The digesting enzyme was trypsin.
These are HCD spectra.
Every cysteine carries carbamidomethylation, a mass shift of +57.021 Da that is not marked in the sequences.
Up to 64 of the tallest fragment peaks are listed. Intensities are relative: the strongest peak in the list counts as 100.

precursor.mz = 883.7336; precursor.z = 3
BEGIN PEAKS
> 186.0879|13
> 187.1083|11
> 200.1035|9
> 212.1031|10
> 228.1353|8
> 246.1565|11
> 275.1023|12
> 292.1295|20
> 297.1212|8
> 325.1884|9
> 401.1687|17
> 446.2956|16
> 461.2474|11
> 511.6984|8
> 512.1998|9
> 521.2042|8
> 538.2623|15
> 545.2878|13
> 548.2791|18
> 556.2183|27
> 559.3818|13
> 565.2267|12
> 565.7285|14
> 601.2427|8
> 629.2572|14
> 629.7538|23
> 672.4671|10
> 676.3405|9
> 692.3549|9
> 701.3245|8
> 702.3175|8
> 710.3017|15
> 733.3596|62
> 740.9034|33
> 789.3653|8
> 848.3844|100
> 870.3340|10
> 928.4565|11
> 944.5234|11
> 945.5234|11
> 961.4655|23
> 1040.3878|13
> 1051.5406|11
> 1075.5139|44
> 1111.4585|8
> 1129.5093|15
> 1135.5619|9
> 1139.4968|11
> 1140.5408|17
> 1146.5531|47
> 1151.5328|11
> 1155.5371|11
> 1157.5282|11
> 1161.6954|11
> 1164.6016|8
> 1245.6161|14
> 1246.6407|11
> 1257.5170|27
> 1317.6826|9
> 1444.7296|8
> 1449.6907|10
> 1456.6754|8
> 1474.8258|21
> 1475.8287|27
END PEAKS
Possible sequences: {"FPSCFACSTAAGFVANIDGQSTNAR": "99%"}
PTMs: only the fixed ones | Formula: C112H169N33O38S2 | Matched intensity: 46% | Cleavages seen: 14 of 24 | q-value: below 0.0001 | Measured neutral mass: 2648.179 Da | Order not fixed by the main ion series: F1-A6, S8-A11, T22-N23, A24-R25
Assignments: 186.0879 = AN internal, 200.1035 = AAG internal, 228.1353 = NI internal, 246.1565 = y2, 461.2474 = y4, 538.2623 = y10++, 548.2791 = y5, 676.3405 = y6, 710.3017 = b6, 733.3596 = y7, 848.3844 = y8, 870.3340 = b7, 961.4655 = y9, 1040.3878 = b9-H2O, 1075.5139 = y10, 1129.5093 = y11-NH3, 1146.5531 = y11, 1245.6161 = y12, 1257.5170 = b12, 1449.6907 = y14